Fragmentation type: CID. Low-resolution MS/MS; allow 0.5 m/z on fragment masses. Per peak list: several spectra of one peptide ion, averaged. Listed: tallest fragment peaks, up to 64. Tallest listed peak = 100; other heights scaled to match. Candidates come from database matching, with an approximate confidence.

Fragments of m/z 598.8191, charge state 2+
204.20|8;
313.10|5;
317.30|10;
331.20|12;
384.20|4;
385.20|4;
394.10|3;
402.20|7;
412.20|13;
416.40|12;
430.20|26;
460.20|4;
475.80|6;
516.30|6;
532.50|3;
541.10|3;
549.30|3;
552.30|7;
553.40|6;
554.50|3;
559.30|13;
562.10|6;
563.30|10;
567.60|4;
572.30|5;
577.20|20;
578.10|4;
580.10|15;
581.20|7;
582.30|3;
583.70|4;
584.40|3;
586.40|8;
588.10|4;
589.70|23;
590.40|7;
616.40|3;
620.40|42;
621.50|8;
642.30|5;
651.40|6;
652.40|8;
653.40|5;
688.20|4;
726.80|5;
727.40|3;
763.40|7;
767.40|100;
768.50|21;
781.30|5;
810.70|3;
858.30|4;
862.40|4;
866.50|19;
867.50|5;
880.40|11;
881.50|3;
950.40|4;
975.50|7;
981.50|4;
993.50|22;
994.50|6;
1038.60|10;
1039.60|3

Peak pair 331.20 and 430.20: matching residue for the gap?
The separation is 99.00, consistent with valine (V) at residue mass 99.07.

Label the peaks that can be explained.
y2 +GK = 204.20 | y3 +I = 317.30 | y4 +V = 416.40 | y5 +F = 563.30 | y6 +G = 620.40 | y7 +F = 767.40 | y8 +V = 866.50 | y9 +D = 981.50 | y10 +G = 1038.60 | b4 = 331.20 | b5 +V = 430.20 | b6 +F = 577.20 | b8 +GF = 781.30 | b9 +V = 880.40 | b10 +I = 993.50 | b4-H2O = 313.10 | b5-H2O = 412.20 | b6-H2O = 559.30 | b7-H2O = 616.40 | b8-H2O = 763.40 | b9-H2O = 862.40 | b10-H2O = 975.50 | a5 = 402.20 | precursor-H2O²⁺ = 589.70 | b6 iso1 = 578.10 | y6 iso1 = 621.50 | y7 iso1 = 768.50 | y8 iso1 = 867.50 | b9 iso1 = 881.50 | b10 iso1 = 994.50 | y10 iso1 = 1039.60

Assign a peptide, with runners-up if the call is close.
TGGDVFGFVIGK, probability 99%